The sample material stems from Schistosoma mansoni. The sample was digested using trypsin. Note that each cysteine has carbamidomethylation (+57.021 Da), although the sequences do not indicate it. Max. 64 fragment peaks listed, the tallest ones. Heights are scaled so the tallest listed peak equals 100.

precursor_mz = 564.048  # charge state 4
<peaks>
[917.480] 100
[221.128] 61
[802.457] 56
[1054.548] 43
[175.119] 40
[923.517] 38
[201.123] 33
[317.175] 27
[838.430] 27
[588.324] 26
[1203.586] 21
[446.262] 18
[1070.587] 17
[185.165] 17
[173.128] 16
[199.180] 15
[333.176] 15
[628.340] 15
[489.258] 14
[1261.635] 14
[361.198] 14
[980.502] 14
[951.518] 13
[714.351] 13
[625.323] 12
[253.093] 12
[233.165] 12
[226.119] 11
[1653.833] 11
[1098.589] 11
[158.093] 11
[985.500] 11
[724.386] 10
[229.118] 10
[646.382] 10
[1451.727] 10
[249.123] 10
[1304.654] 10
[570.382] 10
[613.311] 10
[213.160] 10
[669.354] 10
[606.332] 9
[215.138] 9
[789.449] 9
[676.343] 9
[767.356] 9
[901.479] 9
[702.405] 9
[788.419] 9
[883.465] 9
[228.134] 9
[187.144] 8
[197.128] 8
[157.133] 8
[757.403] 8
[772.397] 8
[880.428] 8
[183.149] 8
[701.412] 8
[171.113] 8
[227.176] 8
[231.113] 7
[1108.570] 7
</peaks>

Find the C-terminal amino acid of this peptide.
Residue: arginine (R).

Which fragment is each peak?
y1 +R 175.119, y2 +W 361.198, y3 +Q 489.258, y4 +V 588.324, y5 +L 701.412, y6 +T 802.457, y7 +D 917.480, y8 +H 1054.548, b2 +TF 249.123, b12 1451.727, y1-NH3 158.093, b2-H2O 231.113, b6-H2O 669.354, a2 221.128

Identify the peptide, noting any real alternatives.
TFGRPQWVNLHDTLVQWR
Match confidence: 0.99